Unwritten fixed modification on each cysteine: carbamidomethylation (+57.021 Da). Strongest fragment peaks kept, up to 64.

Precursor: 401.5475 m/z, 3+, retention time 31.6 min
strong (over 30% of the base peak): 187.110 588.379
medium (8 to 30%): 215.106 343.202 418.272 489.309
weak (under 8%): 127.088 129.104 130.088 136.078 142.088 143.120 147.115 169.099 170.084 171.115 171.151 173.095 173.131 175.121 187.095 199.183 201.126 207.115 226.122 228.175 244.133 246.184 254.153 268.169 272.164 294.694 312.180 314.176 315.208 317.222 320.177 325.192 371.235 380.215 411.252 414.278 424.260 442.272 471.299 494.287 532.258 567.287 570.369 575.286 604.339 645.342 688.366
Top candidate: RYPDLM[+15.9949]VHR - 90%
Modified residues: oxidation on M6; Theoretical neutral mass: 1201.6026 Da; Precursor mass error: +15.0 ppm; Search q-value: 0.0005; Observed mass: 1201.621 Da
Assignments:
- 136.078: imm. Y
- 175.121: y1
- 312.180: y2
- 320.177: b2
- 380.215: precursor-CH4SO^3
- 411.252: y3
- 494.287: y4-CH4SO
- 532.258: b4
- 645.342: b5

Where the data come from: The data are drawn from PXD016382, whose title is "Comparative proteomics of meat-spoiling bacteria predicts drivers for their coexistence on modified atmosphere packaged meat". Recorded for this sample: material: bacterial cells; medium: meat simulation medium; time: exponential growth phase. Enzymatic digestion was performed using trypsin. Instrument: Q Exactive HF-X, HCD.